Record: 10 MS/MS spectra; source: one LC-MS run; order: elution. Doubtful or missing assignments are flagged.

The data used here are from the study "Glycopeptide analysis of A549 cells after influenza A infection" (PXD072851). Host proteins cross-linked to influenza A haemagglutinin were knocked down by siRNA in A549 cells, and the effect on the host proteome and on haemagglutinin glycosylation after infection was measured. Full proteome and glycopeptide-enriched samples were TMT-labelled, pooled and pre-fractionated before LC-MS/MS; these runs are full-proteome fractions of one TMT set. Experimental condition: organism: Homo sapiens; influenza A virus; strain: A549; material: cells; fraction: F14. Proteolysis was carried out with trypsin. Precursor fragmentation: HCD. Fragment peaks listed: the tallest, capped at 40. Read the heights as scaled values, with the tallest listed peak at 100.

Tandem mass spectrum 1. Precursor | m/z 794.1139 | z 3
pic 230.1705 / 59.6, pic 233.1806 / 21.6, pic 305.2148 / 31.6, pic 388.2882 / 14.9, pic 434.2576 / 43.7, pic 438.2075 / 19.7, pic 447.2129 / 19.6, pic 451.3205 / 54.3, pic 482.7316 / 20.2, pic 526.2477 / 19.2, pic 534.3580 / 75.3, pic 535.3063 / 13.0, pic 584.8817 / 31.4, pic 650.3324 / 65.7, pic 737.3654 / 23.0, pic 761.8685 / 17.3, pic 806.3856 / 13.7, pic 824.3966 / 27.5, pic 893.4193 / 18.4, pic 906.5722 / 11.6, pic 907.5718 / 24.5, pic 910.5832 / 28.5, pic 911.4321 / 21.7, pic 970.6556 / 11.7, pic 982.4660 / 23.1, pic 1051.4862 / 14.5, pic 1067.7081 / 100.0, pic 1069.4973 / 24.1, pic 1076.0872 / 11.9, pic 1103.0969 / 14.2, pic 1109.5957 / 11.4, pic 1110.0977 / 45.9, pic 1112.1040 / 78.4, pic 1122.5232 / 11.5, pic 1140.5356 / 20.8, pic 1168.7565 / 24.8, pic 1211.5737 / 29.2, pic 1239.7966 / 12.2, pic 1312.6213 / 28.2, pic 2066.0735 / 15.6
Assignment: (+304.21)-ETDSSSASAATPSK(+304.21)K(+304.21) via the M+1 peak
Match confidence: confident, 99%
Assigned peaks: 451.3205 y1, 970.6556 y3, 1067.7081 y4, 534.3580 y4 2+, 1168.7565 y5, 584.8817 y5 2+, 1239.7966 y6, 434.2576 b1, 535.3063 b2, 650.3324 b3, 737.3654 b4, 824.3966 b5, 911.4321 b6, 982.4660 b7, 1069.4973 b8, 1140.5356 b9, 1211.5737 b10, 1312.6213 b11, 806.3856 b5-H2O, 893.4193 b6-H2O, 1051.4862 b8-H2O, 1122.5232 b9-H2O, 305.2148 tag ion

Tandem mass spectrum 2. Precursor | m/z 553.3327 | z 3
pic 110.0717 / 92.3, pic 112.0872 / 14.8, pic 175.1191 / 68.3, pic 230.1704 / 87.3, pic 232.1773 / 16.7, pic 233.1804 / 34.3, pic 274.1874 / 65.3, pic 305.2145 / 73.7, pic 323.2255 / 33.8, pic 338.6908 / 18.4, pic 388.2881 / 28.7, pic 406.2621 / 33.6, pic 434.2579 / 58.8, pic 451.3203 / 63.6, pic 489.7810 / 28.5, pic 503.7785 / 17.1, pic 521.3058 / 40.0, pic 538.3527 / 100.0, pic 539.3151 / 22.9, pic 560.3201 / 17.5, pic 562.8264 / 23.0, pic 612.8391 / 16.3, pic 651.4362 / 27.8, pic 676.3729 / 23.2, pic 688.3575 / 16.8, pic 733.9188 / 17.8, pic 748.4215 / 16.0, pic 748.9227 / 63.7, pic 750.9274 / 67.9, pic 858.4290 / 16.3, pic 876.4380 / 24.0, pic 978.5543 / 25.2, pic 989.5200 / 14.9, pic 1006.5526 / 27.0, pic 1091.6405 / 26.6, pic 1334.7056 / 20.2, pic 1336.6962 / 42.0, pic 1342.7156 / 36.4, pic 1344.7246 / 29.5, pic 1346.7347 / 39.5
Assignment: (+304.21)-ERDSTLISK(+304.21) via the M+1 peak
Match confidence: confident, 98%
Assigned peaks: 451.3203 y1, 538.3527 y2, 651.4362 y3, 434.2579 b1, 1006.5526 b6, 503.7785 b6 2+, 560.3201 b7 2+, 688.3575 b3-NH3, 876.4380 b5-NH3, 989.5200 b6-NH3, 406.2621 a1, 978.5543 a6, 112.0872 imm R-NH3, 305.2145 tag ion

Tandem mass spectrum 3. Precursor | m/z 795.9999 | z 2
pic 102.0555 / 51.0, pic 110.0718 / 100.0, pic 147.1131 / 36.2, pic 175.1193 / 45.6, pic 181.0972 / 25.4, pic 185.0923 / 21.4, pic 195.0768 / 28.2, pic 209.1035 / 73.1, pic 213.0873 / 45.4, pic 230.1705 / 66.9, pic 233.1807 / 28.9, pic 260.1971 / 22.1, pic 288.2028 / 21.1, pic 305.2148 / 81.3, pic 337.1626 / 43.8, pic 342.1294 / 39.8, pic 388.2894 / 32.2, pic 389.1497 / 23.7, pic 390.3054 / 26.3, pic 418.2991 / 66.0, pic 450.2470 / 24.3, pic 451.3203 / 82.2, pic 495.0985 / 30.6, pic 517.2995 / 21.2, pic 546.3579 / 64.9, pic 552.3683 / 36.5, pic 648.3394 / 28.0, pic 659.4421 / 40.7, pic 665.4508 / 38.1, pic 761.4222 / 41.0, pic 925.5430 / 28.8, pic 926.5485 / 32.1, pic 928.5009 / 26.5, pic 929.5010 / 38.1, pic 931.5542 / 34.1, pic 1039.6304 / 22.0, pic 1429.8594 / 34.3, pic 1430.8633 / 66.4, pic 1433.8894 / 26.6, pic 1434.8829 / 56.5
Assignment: (+304.21)-LQLHELTK(+304.21) via the M+1 peak
Match confidence: confident, 99%
Assigned peaks: 451.3203 y1, 552.3683 y2, 665.4508 y3, 931.5542 y5, 418.2991 b1, 546.3579 b2, 659.4421 b3, 925.5430 b5, 390.3054 a1, 102.0555 imm E, 110.0718 imm H, 305.2148 tag ion, 926.5485 b5 M+1

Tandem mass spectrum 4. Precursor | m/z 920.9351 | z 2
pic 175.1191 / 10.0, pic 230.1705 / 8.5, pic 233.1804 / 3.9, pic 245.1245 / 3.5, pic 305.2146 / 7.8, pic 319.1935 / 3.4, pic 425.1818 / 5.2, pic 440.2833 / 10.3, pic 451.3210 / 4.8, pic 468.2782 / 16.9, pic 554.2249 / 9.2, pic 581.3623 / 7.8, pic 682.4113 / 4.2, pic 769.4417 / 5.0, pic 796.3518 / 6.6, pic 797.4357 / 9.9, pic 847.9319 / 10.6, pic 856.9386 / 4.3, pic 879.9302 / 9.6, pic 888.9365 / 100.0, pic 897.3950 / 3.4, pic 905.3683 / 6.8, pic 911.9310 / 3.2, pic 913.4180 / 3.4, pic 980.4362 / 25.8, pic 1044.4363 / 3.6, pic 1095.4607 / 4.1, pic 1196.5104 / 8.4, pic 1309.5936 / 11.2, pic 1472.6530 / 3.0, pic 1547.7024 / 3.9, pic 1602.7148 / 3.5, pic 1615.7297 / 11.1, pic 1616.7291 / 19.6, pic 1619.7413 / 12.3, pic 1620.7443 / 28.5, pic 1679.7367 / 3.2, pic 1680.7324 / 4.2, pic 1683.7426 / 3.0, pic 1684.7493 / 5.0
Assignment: (+304.21)-YLTDM(+15.99)TLEEM(+31.99)SR
Match confidence: possible, 45%
Competing matches: (+304.21)-YLTDM(+15.99)TIEEM(+31.99)SR, unlikely, 15%; (+304.21)-YITDM(+15.99)TLEEM(+31.99)SR, unlikely, 15%; (+304.21)-YITDM(+15.99)TIEEM(+31.99)SR, unlikely, 10%
Assigned peaks under the best match: 175.1191 y1, 425.1818 y3, 554.2249 y4, 796.3518 y6, 897.3950 y7, 1044.4363 y8, 468.2782 b1, 581.3623 b2, 682.4113 b3, 797.4357 b4, 245.1245 y2-NH3, 980.4362 y8-CH4SO, 1095.4607 y9-CH4SO, 1196.5104 y10-CH4SO, 1309.5936 y11-CH4SO, 440.2833 a1, 769.4417 a4, 888.9365 prec-CH4SO 2+, 911.9310 prec-H2O 2+, 305.2146 tag ion

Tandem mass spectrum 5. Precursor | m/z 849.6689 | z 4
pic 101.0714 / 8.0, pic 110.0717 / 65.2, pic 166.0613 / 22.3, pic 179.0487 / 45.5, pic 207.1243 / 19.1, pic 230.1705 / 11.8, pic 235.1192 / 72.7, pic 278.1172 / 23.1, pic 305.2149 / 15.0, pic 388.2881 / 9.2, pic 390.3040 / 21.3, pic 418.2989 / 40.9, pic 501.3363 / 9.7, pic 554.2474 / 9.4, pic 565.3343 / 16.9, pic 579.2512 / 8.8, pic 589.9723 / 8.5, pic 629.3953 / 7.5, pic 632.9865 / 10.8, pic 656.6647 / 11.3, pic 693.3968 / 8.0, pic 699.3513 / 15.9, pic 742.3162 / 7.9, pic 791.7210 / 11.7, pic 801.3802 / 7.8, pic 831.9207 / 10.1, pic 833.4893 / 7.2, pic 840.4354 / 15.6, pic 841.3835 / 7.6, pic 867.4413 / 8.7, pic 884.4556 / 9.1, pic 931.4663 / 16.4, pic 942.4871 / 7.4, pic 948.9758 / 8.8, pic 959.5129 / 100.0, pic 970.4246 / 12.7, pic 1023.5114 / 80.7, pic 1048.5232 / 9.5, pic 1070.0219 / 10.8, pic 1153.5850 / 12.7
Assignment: (+304.21)-IM(+15.99)QNTDPHSQEYVEHLK(+304.21)DEAQVC(+57.02)
Match confidence: probable, 90%
Assigned peaks: 179.0487 y1, 278.1172 y2, 1153.5850 y7, 1070.0219 y15 2+, 791.7210 y17 3+, 418.2989 b1, 565.3343 b2, 693.3968 b3, 1023.5114 b6, 801.3802 b11 2+, 501.3363 b2-CH4SO, 629.3953 b3-CH4SO, 959.5129 b6-CH4SO, 390.3040 a1, 207.1243 internal PH-CO, 235.1192 internal PH, 579.2512 internal PHSQE, 742.3162 internal PHSQEY, 101.0714 imm Q, 110.0717 imm H, 305.2149 tag ion

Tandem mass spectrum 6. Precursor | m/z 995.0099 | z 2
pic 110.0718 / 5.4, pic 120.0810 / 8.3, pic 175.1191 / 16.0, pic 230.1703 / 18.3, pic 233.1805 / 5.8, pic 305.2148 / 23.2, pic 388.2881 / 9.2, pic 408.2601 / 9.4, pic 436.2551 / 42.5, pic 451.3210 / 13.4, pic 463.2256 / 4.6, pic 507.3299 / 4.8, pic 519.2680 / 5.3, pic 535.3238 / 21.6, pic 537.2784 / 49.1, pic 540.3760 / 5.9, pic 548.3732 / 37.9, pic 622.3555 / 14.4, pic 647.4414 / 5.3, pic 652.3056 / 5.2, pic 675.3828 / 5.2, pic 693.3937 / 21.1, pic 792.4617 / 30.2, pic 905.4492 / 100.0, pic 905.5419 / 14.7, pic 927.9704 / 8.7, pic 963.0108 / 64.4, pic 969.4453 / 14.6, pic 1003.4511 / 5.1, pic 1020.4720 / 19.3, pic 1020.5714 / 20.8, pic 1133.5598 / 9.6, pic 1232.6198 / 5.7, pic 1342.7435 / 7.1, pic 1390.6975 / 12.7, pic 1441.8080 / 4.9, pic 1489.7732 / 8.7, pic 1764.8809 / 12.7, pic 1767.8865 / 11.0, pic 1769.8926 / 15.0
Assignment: (+304.21)-MVSAVLN(+0.98)GM(+15.99)LDQSFR
Match confidence: confident, 99%
Assigned peaks: 175.1191 y1, 537.2784 y4, 652.3056 y5, 969.4453 y8, 436.2551 b1, 535.3238 b2, 622.3555 b3, 693.3937 b4, 792.4617 b5, 905.5419 b6, 1020.5714 b7, 519.2680 y4-H2O, 905.4492 y8-CH4SO, 1020.4720 y9-CH4SO, 1133.5598 y10-CH4SO, 1232.6198 y11-CH4SO, 1390.6975 y13-CH4SO, 1489.7732 y14-CH4SO, 675.3828 b4-H2O, 408.2601 a1, 507.3299 a2, 963.0108 prec-CH4SO 2+, 120.0810 imm F, 305.2148 tag ion

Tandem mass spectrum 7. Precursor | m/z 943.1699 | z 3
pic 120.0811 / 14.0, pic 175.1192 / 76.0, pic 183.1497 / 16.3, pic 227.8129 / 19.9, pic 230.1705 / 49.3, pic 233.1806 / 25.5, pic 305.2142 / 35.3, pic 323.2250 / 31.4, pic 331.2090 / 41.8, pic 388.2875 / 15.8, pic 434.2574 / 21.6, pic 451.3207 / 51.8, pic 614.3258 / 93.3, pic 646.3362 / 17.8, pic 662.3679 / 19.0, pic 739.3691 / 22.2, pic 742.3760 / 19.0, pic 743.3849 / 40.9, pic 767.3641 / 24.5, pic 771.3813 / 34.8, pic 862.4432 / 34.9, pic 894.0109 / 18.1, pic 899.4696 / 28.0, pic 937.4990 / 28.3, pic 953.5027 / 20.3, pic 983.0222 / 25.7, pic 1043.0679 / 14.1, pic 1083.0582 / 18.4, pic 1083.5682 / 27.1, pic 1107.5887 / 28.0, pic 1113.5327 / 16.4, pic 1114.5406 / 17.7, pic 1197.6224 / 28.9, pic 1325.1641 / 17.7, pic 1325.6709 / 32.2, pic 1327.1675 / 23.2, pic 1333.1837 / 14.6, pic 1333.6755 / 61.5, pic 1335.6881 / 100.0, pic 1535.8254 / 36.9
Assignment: (+304.21)-EVEAELC(+57.02)RPLLVC(+57.02)PLEGPEGVR via the M+1 peak
Match confidence: probable, 90%
Assigned peaks: 175.1192 y1, 331.2090 y3, 614.3258 y6, 953.5027 y9, 1113.5327 y10, 1535.8254 y14, 983.0222 y17 2+, 1083.0582 y19 2+, 434.2574 b1, 662.3679 b3, 862.4432 b5, 646.3362 b8 2+, 937.4990 b13 2+, 305.2142 tag ion, 1083.5682 y19 2+ M+1, 1114.5406 y10 M+1

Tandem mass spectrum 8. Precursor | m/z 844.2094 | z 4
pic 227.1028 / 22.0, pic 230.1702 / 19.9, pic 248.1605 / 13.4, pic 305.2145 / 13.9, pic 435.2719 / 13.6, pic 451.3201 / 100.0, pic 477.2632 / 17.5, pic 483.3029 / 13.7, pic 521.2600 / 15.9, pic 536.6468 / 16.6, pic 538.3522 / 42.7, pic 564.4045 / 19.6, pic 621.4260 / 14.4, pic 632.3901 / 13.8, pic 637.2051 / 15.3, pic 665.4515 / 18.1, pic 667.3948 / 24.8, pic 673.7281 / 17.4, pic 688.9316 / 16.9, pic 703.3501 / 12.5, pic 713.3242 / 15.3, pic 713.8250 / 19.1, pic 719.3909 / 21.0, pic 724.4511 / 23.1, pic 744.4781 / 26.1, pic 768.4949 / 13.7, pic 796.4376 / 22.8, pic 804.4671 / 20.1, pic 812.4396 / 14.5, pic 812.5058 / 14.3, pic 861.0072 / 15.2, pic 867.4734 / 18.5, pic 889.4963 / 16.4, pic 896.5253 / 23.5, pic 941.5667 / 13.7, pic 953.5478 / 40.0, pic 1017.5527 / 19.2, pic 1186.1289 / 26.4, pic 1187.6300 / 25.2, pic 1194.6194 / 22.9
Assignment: (+304.21)-LHK(+304.21)FELAC(+57.02)LANLC(+57.02)PETAEESK(+304.21) via the M+1 peak
Match confidence: confident, 99%
Assigned peaks: 451.3201 y1, 538.3522 y2, 667.3948 y3, 796.4376 y4, 867.4734 y5, 1194.6194 y8, 632.3901 b5 2+, 688.9316 b6 2+, 724.4511 b7 2+, 483.3029 b7 3+, 804.4671 b8 2+, 536.6468 b8 3+, 861.0072 b9 2+, 896.5253 b10 2+, 953.5478 b11 2+, 673.7281 b12 3+, 227.1028 internal PE, 305.2145 tag ion

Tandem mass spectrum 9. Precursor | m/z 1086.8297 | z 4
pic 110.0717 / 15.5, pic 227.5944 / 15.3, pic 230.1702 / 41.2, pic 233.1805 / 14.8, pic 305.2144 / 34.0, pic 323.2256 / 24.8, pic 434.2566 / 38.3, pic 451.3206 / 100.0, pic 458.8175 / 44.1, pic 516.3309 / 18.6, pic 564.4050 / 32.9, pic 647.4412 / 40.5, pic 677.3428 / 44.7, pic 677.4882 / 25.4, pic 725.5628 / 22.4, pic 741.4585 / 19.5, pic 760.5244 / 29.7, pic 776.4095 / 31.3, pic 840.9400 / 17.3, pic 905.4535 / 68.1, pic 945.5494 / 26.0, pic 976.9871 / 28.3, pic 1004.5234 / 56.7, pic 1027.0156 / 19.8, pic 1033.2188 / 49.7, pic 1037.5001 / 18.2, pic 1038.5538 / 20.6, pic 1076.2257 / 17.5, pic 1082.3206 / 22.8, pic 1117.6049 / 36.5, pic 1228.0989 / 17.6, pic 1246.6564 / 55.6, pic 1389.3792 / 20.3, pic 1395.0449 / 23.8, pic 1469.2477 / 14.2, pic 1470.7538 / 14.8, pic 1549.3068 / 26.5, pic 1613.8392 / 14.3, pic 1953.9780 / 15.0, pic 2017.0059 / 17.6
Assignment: (+304.21)-EQDVEVLEPLK(+304.21)C(+57.02)ELVSGESTGNC(+57.02)EDRLPVK(+304.21) via the M+2 peak
Match confidence: possible, 45%
Competing matches: (+304.21)-EQDVEVLEPLK(+304.21)C(+57.02)ELVSGESTGN(+0.98)C(+57.02)EDRLPVK(+304.21) via the M+1 peak, possible, 40%
Assigned peaks under the best match: 451.3206 y1, 647.4412 y3, 760.5244 y4, 458.8175 y5 2+, 516.3309 y6 2+, 976.9871 y15 2+, 434.2566 b1, 677.3428 b3, 776.4095 b4, 905.4535 b5, 1004.5234 b6, 1117.6049 b7, 1246.6564 b8, 305.2144 tag ion

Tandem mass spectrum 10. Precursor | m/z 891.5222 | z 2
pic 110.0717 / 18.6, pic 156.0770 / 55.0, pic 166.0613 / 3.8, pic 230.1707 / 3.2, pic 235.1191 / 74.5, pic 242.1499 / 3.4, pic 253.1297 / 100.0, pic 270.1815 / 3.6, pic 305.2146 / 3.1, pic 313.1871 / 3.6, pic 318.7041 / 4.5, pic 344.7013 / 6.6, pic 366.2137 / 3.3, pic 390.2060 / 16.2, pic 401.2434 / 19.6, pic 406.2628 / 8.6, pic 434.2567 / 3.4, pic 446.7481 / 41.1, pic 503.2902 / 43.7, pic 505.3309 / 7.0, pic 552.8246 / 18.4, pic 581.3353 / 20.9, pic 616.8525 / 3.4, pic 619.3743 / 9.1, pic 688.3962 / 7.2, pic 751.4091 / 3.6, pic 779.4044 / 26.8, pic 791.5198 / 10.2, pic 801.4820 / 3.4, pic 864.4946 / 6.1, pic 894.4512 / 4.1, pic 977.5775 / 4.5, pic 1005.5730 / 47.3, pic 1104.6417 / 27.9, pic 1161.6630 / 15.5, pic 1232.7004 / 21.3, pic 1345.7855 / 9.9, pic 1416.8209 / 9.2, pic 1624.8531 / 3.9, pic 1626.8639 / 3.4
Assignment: (+304.21)-TVNC(+57.02)LLVGAIAIPH
Match confidence: confident, 99%
Assigned peaks: 156.0770 y1, 253.1297 y2, 366.2137 y3, 406.2628 b1, 505.3309 b2, 619.3743 b3, 779.4044 b4, 1005.5730 b6, 1104.6417 b7, 1161.6630 b8, 1232.7004 b9, 1345.7855 b10, 1416.8209 b11, 235.1191 y2-H2O, 751.4091 a4, 977.5775 a6, 242.1499 internal GAI, 270.1815 internal LVG, 313.1871 internal GAIA, 110.0717 imm H, 305.2146 tag ion